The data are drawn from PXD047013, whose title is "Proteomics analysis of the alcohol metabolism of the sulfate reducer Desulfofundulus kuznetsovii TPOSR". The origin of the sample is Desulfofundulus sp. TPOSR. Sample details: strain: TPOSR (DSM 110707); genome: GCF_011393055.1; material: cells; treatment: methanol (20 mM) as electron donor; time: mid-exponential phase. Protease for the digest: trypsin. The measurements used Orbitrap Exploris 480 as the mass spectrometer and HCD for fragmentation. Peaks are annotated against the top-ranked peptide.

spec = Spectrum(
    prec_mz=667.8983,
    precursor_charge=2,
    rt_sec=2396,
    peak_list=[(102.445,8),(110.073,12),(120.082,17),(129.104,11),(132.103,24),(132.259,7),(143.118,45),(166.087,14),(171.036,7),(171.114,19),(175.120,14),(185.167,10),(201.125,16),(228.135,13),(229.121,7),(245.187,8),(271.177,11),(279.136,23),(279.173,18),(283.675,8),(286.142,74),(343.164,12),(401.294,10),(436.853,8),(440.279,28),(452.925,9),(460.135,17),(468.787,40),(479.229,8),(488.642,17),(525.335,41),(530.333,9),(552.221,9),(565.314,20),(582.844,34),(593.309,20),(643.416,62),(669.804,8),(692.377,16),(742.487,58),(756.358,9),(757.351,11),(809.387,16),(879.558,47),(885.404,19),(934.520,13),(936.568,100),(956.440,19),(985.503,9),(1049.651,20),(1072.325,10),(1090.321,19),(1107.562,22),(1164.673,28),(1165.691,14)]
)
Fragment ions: [(175.120, "y1 +R"), (401.294, "y3 +II"), (530.333, "y4 +E"), (643.416, "y5 +L"), (742.487, "y6 +V"), (879.558, "y7 +H"), (440.279, "y7++"), (936.568, "y8 +G"), (468.787, "y8++"), (1049.651, "y9 +I"), (525.335, "y9++"), (1164.673, "y10 +D"), (582.844, "y10++"), (171.114, "b2 +GI"), (286.142, "b3 +D"), (593.309, "b6 +IGH"), (692.377, "b7 +V"), (271.177, "y2-NH3"), (143.118, "a2"), (565.314, "a6"), (201.125, "int ID-CO"), (229.121, "int ID"), (110.073, "imm(H)")]
Putative peptide: GIDIGHVLEIIR
Estimated probability: 99%
Modifications: none | Molecular formula: C60H103N17O17 | Calculated mass: 1333.7718 Da | Intensity explained: 64% | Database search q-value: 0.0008 | Specificity: one end was not made by the enzyme | Order not fixed by the main ion series: G1-I2